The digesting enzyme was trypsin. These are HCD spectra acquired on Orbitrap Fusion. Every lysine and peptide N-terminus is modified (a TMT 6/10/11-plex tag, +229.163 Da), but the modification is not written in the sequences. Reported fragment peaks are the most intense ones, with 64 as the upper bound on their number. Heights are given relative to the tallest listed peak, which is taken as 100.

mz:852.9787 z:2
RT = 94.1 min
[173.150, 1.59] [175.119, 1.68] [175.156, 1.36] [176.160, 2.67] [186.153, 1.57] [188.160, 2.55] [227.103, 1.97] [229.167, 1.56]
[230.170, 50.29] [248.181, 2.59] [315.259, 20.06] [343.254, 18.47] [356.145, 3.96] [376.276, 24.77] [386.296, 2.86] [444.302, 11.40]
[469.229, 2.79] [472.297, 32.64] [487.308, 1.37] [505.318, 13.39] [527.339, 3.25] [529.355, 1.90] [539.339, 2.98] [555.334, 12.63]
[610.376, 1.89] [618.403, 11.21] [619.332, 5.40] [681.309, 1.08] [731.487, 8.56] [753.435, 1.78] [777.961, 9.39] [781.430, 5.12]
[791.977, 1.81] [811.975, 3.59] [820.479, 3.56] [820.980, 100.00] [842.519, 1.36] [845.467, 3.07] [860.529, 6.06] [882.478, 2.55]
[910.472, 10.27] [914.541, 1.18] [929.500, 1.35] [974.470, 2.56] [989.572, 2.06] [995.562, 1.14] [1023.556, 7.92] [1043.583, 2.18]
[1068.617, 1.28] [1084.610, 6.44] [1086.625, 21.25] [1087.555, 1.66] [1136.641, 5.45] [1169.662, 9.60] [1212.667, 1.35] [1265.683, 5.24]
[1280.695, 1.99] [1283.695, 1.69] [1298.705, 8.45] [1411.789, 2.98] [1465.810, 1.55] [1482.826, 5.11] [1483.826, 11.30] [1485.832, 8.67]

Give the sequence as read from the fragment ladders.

The precursor's neutral mass is 1703.943 Da, given m/z 852.9787 and charge 2+.

The y ions, taken from the C-terminus, build up from water plus a proton (19.018):
y1 376.276: +357.258 = K(+229.16)
y2 505.318: +129.042 = E
y3 618.403: +113.085 = L/I
y4 731.487: +113.084 = L/I
y5 860.529: +129.042 = E
y6 989.572: +129.043 = E
y7 1086.625: +97.053 = P
Taking the last y ion from MH+ leaves 618.33 = an open gap

b ladder (N-terminus first), start = proton (1.007):
b1 343.254: +342.247 = L/I with the terminal +229.16
b2 472.297: +129.043 = E
b3 619.332: +147.035 = M(+15.99)
b? 974.470: +355.138 = an open gap
b? 1087.555: +113.085 = L/I
MH+ less water exceeds the last b ion by 599.38, corresponding to an open gap

The peptide that matches is IEM[Oxidation]PEELLEK, with a calculated mass of 1703.942 Da. These steps cannot tell L from I.

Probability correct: 99%
Assigned peaks: 230.170 = whole tag | 315.259 = a1 | 343.254 = b1 | 356.145 = int(PEE) | 376.276 = y1 | 444.302 = a2 | 469.229 = int(PEEL) | 472.297 = b2 | 487.308 = y2-H2O | 505.318 = y2 | 555.334 = b3-CH4SO | 618.403 = y3 | 619.332 = b3 | 731.487 = y4 | 781.430 = b5-CH4SO | 820.980 = precursor-CH4SO 2+ | 842.519 = y5-H2O | 860.529 = y5 | 910.472 = b6-CH4SO | 974.470 = b6 | 989.572 = y6 | 1023.556 = b7-CH4SO | 1068.617 = y7-H2O | 1086.625 = y7 | 1087.555 = b7 | 1136.641 = b8-CH4SO | 1169.662 = y8-CH4SO | 1265.683 = b9-CH4SO | 1298.705 = y9-CH4SO